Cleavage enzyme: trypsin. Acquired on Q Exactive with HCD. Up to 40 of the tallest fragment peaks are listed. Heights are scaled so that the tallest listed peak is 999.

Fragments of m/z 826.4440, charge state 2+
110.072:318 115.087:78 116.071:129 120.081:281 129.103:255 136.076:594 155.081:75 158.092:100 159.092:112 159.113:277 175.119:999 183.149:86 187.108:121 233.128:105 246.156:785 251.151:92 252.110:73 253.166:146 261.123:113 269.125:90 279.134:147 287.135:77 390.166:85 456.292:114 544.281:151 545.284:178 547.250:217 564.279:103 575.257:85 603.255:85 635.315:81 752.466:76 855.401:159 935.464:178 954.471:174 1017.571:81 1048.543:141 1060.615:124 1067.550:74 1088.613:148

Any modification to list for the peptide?
No modification to report.

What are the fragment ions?
y1 +R at 175.119; y4 +PYE at 564.279; y5 +A at 635.315; y7 +GY at 855.401; y8 +V at 954.471; y9 +I at 1067.550; b2 +SV at 187.108; b4 +IR at 456.292; b9 at 1017.571; b10 +A at 1088.613; y1-NH3 at 158.092; y2-NH3 at 287.135; y4-NH3 at 547.250; a2 at 159.113; a10 at 1060.615; internal-PY-CO at 233.128; internal-PY at 261.123; internal-PYE at 390.166; imm(Y) at 136.076

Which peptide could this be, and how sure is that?
SVIREIVGYAPYER
P(correct): 99%
Also possible: none found

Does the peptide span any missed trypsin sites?
Yes; the enzyme missed 1, after R4.

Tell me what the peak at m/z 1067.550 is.
Assignment for m/z 1067.550: y9, i.e. the last 9 residues (IVGYAPYER), charge 1+.

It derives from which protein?
60S ribosomal protein L36 (A0A1I8IBM5), residues 155 to 168; the same sequence is also encoded elsewhere (other genes: 4).